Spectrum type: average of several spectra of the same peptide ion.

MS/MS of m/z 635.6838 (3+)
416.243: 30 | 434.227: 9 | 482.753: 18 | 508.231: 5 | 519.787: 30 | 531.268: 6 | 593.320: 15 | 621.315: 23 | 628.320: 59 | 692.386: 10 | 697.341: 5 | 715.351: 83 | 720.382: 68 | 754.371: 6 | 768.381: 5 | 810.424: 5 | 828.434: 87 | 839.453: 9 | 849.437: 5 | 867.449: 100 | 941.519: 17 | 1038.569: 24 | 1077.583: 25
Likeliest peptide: KYSEIVFPILSPDPATK
Conf.: firm
Protein match: Cytochrome f (petA, P46617); Protein positions: 157-173; Species: Zea mays; Order not shown by the fragments: K1-E4, P14-K17
Interpreted peaks:
416.243: 30 y4 | 434.227: 9 b7++ | 482.753: 18 b8++ | 508.231: 5 b4 | 519.787: 30 y10++ | 531.268: 6 y5 | 593.320: 15 y11++ | 621.315: 23 b5 | 628.320: 59 y6 | 692.386: 10 a6 | 697.341: 5 y7-H2O | 715.351: 83 y7 | 720.382: 68 b6 | 754.371: 6 n/a | 768.381: 5 n/a | 810.424: 5 y8-H2O | 828.434: 87 y8 | 839.453: 9 a7 | 849.437: 5 b7-H2O | 867.449: 100 b7 | 941.519: 17 y9 | 1038.569: 24 y10 | 1077.583: 25 b9

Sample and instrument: Taxonomy: Zea mays. Fragmentation mode: CID.